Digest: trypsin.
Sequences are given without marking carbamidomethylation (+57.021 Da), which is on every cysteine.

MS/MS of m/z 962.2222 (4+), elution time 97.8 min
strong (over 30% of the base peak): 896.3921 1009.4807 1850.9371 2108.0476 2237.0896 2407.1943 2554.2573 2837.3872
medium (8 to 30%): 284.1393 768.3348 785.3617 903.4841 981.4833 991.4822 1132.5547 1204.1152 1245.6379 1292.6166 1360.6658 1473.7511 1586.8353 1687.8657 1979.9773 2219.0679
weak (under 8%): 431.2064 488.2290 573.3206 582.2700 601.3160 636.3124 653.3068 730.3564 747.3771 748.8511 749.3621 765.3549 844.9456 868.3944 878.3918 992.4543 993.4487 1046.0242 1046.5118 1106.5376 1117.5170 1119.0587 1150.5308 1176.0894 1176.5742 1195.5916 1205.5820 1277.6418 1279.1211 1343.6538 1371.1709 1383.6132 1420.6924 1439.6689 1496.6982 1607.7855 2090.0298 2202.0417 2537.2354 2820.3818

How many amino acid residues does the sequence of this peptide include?
Length: 32 residues.

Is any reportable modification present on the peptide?
No.

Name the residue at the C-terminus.
Lysine, symbol K.

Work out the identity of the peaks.
y6 = 747.3771, y7 +R = 903.4841, y9 +ND = 1132.5547, y10 +L = 1245.6379, y11 +D = 1360.6658, y12 +L = 1473.7511, y13 +L = 1586.8353, y14 +T = 1687.8657, y15 +Y = 1850.9371, y16 +E = 1979.9773, y17 +Q = 2108.0476, y18 +E = 2237.0896, y18²⁺ = 1119.0587, y20 +GL = 2407.1943, y20²⁺ = 1204.1152, y21 +F = 2554.2573, y21²⁺ = 1277.6418, y23 +PW = 2837.3872, b5 = 582.2700, b6 +A = 653.3068, b7 +D = 768.3348, b8 +Q = 896.3921, b9 +I = 1009.4807, b10 +P = 1106.5376, b11 +W = 1292.6166, b12 +F = 1439.6689, b13 +G = 1496.6982, b13²⁺ = 748.8511, y6-NH3 = 730.3564, y11-NH3 = 1343.6538, y16-H2O²⁺ = 981.4833, y17-H2O = 2090.0298, y17-NH3²⁺ = 1046.0242, y18-H2O = 2219.0679, y20-NH3²⁺ = 1195.5916, y21-NH3 = 2537.2354, y23-NH3 = 2820.3818, b8-H2O = 878.3918, b9-NH3 = 992.4543, a8 = 868.3944, int(PW) = 284.1393, int(PWF) = 431.2064, int(PWFG) = 488.2290, int(PWFGL) = 601.3160

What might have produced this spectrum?
LMEAHADQIPWFGLEQEYTLLDLNDRPYGWPK
Conf.: 99%

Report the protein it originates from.
Glutamine synthetase (SMACR_06609, A0A8S8ZPY6), residues 121 to 152.